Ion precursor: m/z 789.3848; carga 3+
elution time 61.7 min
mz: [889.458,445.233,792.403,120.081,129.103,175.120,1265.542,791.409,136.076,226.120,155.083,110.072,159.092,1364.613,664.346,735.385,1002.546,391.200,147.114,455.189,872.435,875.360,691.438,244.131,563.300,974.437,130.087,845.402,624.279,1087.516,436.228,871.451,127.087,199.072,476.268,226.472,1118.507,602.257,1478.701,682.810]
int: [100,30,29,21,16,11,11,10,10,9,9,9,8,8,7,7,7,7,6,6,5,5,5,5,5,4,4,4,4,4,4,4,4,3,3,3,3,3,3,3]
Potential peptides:
1. DKFPGANDFGSEVIPGATSLGMR	99%
Chemical formula: C103H160N28O34S | Calculated mass: 2365.1372 Da | Matched intensity: 78% | Bond coverage: 11 of 22 | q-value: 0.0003 | Order taken from the database: D1-K2, P4-E12, L20-M22
Peak identities:
mz,ion
889.458,y9
445.233,y9++
792.403,y8
120.081,imm F
175.120,y1
1265.542,b12
226.120,b2-H2O
155.083,int. PG
1364.613,b13
664.346,y6
735.385,y7
1002.546,y10
391.200,b3
455.189,int. PGAND
872.435,y9-NH3
244.131,b2
563.300,y5
974.437,b9-H2O
624.279,b12-H2O++
1087.516,b22-H2O++
436.228,y9-H2O++
871.451,y9-H2O
127.087,int. PG-CO
476.268,y4
1118.507,b11-H2O
602.257,int. PGANDF
682.810,b13++

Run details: The digestion used trypsin. For these spectra the fragmentation method was HCD.